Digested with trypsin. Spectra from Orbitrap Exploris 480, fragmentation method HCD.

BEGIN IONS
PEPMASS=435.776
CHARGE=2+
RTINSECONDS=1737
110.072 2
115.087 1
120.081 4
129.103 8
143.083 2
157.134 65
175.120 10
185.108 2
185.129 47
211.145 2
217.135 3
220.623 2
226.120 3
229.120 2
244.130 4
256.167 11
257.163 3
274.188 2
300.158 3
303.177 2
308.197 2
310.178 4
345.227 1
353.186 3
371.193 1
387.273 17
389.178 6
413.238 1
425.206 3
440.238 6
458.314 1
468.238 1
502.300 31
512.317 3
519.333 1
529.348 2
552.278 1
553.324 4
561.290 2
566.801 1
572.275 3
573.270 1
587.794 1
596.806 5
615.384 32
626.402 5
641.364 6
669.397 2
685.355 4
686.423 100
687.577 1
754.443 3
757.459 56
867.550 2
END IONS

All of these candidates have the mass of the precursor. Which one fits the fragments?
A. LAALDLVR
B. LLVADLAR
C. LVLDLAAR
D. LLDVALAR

(A)

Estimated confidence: confident
Ion assignments: 175.12 (y_1), 274.19 (y_2), 387.27 (y_3), 502.30 (y_4), 615.38 (y_5), 308.20 (y_5^2), 686.42 (y_6), 757.46 (y_7), 185.13 (b_2), 256.17 (b_3), 257.16 (y_2-NH3), 669.40 (y_6-NH3), 157.13 (a_2), 115.09 (AA-CO internal), 143.08 (AA internal), 229.12 (LD internal), 300.16 (ALD internal), 371.19 (AALD internal), 413.24 (ALDL internal)